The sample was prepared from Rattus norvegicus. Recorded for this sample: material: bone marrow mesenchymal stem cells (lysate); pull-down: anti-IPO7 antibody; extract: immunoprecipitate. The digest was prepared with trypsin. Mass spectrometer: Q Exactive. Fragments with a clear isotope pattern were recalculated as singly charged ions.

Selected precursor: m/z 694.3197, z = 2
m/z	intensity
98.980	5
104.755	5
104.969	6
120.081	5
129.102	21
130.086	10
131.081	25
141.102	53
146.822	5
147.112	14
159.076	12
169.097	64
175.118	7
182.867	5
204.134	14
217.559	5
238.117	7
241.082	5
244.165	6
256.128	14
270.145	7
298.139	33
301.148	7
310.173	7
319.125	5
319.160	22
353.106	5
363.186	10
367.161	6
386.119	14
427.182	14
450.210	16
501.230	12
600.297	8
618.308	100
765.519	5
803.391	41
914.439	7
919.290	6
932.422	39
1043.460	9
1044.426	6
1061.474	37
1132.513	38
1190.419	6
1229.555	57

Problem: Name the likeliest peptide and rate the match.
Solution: SAPAEEGQPASSEK
Certainty: 0.99

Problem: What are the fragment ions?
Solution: y1 147.11, y3 363.19, y6 618.31, y8 803.39, y9 932.42, y10 1061.47, y11 1132.51, y12 1229.56, b2 159.08, b3 256.13, y1-H2O 129.10, y1-NH3 130.09, y6-H2O 600.30, y10-H2O 1043.46, b3-H2O 238.12, a2 131.08, int AP-CO 141.10, int AP 169.10, int PAE 298.14, int PAEE 427.18